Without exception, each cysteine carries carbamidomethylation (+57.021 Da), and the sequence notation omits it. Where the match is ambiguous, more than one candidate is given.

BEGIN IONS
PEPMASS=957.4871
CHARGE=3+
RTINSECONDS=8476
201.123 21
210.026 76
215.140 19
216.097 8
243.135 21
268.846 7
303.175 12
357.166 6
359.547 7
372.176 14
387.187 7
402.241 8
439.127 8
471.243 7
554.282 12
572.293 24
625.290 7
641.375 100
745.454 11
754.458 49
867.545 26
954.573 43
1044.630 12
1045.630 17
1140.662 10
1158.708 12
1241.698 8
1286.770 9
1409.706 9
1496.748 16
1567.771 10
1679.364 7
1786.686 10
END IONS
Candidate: LEEVTPAQCLEMLDTWSILPAAVQR, 99%
Precursor error: +1.4 ppm | Bonds covered: 12 of 24 | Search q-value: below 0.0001 | From protein: Mitochondrial RNA binding complex 1 subunit (LtaPh_1615700, A0A640KEJ1) | Location: 192-216 | Protein's organism: Leishmania tarentolae | Neutral mass: 2869.439 Da | Stretches of unproven order: L1-E2, P6-D14, P20-A22, Q24-R25
Fragment assignments: 303.18 y(2), 402.24 y(3), 641.38 y(6), 754.46 y(7), 867.55 y(8), 954.57 y(9), 1140.66 y(10), 1241.70 y(11), 243.14 b(2), 372.18 b(3), 471.24 b(4), 572.29 b(5), 554.28 b(5)-H2O, 215.14 a(2), 201.12 internal-VT

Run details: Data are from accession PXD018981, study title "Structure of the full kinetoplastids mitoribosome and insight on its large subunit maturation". Species listed for the study: Leishmania tarentolae and Trypanosoma cruzi cruzi. Proteolysis was carried out with trypsin. Fragment spectra were generated by HCD and measured on Q Exactive.